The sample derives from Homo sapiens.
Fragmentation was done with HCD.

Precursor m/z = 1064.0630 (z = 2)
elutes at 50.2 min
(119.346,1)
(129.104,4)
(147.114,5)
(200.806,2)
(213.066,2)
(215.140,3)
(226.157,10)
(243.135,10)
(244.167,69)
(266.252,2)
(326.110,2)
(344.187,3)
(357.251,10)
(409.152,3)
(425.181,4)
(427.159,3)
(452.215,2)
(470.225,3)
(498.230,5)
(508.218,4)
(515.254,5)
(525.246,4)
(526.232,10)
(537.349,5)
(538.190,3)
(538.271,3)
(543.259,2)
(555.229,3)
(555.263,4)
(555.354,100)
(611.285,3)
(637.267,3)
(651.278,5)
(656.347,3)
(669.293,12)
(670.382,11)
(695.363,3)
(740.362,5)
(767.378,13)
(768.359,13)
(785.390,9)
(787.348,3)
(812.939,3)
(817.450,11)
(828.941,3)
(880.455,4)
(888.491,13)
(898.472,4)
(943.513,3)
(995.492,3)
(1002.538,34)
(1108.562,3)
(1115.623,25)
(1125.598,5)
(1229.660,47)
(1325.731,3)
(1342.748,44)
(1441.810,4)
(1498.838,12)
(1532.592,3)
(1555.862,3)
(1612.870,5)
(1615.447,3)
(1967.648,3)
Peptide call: LETGNGGGVINLNAFDPTLPK, 99%
Modified residues: none; Elemental formula: C94H151N25O31; Theoretical neutral mass: 2126.1008 Da; Matched intensity: 84%; Bond coverage: 17 of 20; Precursor neutral mass: 2126.111 Da
Peak identities: 129.104 y1-H2O, 147.114 y1, 215.140 a2, 226.157 y2-H2O, 243.135 b2, 244.167 y2, 344.187 b3, 357.251 y3, 498.230 b5-NH3, 515.254 b5, 537.349 y5-H2O, 555.354 y5, 611.285 b7-H2O, 669.293 b8-NH3, 670.382 y6, 767.378 b9-H2O, 768.359 b9-NH3, 785.390 b9, 817.450 y7, 880.455 b10-H2O, 888.491 y8, 898.472 b10, 995.492 b11-NH3, 1002.538 y9, 1108.562 b12-NH3, 1115.623 y10, 1125.598 b12, 1229.660 y11, 1325.731 y12-NH3, 1342.748 y12, 1441.810 y13, 1498.838 y14, 1555.862 y15, 1612.870 y16